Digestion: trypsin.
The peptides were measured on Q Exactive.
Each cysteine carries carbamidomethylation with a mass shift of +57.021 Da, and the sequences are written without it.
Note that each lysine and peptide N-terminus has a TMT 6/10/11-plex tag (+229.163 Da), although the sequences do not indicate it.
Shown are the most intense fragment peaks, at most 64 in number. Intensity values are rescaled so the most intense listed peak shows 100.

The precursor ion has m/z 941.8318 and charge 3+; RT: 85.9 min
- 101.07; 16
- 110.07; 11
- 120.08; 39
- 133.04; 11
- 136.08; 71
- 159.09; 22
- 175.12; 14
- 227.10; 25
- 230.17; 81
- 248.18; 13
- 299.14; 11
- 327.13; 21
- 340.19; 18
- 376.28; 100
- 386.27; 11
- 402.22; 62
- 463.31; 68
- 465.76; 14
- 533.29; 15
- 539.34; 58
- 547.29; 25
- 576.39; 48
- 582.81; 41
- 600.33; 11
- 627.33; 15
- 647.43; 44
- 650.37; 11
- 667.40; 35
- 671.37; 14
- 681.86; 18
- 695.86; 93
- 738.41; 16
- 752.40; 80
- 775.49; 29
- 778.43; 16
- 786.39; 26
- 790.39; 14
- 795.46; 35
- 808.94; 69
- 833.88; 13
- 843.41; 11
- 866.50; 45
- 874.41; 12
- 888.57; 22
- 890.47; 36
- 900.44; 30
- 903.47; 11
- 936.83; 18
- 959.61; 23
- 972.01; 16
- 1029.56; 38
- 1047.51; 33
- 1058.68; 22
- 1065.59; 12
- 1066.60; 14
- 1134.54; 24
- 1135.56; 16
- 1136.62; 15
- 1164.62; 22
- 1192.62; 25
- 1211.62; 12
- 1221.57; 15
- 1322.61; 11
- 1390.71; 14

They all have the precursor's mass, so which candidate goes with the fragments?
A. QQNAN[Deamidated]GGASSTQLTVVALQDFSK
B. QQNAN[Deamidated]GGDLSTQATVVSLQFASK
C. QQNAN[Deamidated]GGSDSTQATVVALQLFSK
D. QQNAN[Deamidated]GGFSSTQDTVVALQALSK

Candidate D, QQNAN[Deamidated]GGFSSTQDTVVALQALSK.

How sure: very high
Marked peaks:
| m/z | ion |
|---|---|
| 101.07 | imm(Q) |
| 120.08 | imm(F) |
| 230.17 | tag ion |
| 376.28 | y1 |
| 463.31 | y2 |
| 576.39 | y3 |
| 600.33 | b3 |
| 647.43 | y4 |
| 671.37 | b4 |
| 775.49 | y5 |
| 786.39 | b5 |
| 843.41 | b6 |
| 888.57 | y6 |
| 900.44 | b7 |
| 959.61 | y7 |
| 1047.51 | b8 |
| 1058.68 | y8 |
| 1134.54 | b9 |
| 1221.57 | b10 |
| 1322.61 | b11 |